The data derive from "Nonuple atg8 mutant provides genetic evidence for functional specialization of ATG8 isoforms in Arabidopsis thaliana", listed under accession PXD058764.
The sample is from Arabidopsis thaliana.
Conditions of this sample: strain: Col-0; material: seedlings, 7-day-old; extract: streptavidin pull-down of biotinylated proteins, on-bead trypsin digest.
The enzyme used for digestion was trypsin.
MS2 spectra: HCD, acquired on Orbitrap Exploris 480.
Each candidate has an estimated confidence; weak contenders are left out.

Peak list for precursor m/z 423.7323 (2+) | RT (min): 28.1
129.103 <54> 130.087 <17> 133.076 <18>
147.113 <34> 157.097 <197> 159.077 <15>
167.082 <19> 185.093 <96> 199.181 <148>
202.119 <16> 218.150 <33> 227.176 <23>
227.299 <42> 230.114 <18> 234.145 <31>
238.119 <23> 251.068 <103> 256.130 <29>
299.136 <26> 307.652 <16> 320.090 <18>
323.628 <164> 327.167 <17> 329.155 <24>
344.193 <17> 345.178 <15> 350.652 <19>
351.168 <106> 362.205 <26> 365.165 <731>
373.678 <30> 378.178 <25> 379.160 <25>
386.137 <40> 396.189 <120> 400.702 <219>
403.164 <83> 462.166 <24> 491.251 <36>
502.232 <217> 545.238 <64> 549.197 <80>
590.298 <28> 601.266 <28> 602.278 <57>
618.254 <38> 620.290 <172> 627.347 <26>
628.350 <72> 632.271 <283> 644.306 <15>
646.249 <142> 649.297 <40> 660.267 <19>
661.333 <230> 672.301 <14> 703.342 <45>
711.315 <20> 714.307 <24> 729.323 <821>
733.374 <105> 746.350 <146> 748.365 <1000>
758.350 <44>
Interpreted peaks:
- 147.113: y(1) +K
- 234.145: y(2) +S
- 362.205: y(3) +Q
- 491.251: y(4) +E
- 620.290: y(5) +E
- 733.374: y(6) +L
- 227.176: b(2) +LL
- 129.103: y(1)-H2O
- 130.087: y(1)-NH3
- 344.193: y(3)-H2O
- 345.178: y(3)-NH3
- 602.278: y(5)-H2O
- 199.181: a(2)
First choice: LLEEQSK (90%)
Chemical formula: C36H63N9O14; Calculated mass: 845.4494 Da; Precursor error: +0.7 ppm; Share of listed intensity explained: 11%; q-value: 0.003; Measured neutral mass: 845.450 Da; Residues whose order the peaks leave open: none